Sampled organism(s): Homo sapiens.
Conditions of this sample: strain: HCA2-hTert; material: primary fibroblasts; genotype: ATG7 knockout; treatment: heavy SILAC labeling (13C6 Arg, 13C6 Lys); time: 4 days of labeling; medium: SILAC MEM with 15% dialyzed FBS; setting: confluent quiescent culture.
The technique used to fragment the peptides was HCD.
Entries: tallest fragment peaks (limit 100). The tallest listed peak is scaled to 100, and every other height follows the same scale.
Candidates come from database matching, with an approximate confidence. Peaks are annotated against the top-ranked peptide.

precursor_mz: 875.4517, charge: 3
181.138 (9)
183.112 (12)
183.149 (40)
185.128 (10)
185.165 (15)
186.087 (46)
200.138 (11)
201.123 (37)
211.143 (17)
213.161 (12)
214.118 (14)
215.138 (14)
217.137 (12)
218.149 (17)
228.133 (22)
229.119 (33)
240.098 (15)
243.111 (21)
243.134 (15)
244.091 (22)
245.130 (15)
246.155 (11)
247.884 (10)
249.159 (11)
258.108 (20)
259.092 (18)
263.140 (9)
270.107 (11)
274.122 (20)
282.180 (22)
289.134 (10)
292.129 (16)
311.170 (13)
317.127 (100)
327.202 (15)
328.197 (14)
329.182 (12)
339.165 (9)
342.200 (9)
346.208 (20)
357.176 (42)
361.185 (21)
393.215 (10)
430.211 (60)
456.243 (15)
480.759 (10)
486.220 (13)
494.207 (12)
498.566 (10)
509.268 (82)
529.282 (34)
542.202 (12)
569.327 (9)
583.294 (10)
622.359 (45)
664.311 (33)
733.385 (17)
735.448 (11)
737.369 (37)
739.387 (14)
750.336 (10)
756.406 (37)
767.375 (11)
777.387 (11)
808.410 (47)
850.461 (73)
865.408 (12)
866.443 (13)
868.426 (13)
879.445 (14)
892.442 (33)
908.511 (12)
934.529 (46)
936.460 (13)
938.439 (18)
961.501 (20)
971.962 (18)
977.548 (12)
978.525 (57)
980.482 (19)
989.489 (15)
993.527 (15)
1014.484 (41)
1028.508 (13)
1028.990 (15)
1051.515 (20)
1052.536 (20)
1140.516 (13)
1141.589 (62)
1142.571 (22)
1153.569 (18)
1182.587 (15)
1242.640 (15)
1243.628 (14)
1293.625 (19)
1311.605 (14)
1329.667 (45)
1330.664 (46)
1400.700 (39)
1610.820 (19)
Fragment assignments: {"y2 +AK": 218.149, "y3 +Q": 346.208, "y4 +Y": 509.268, "y5 +L": 622.359, "y6 +I": 735.448, "y7 +D": 850.461, "y8 +Q": 978.525, "y9 +Y": 1141.589, "y10 +T": 1242.640, "y11 +S": 1329.667, "y12 +A": 1400.700, "y14 +PL": 1610.820, "b2 +NA": 186.087, "b3 +M": 317.127, "b4 +L": 430.211, "b5 +V": 529.282, "b7 +NL": 756.406, "b9 +EE": 1014.484, "y2-H2O": 200.138, "y2-NH3": 201.123, "y3-H2O": 328.197, "y3-NH3": 329.182, "y8-NH3": 961.501, "y8-H2O++": 480.759, "b7-NH3": 739.387, "b8-NH3": 868.426, "a3": 289.134, "int. PL-CO": 183.149, "int. LA": 185.128, "int. LV-CO": 185.165, "int. PL": 211.143, "int. LV": 213.161, "int. VN": 214.118, "int. LE-CO": 215.138, "int. ML-CO": 217.137, "int. NL": 228.133, "int. DI": 229.119, "int. LE": 243.134, "int. QD": 244.091, "int. ML": 245.130, "int. EE": 259.092, "int. PLA": 282.180, "int. YQ": 292.129, "int. LVN": 327.202, "int. NLE-H2O": 339.165, "int. DIL": 342.200, "int. NLE": 357.176, "int. VNLE": 456.243, "int. NLEE": 486.220, "y11 M+1": 1330.664}
Ranking: {"NAMLVNLEEPLASTYQDILYQAK": "99%"}
Calculated mass: 2623.3204 Da; Matched intensity: 62%; Backbone bonds with an ion: 17 of 22; Order not fixed by the main ion series: N1-A2, N6-L7, P10-L11, A22-K23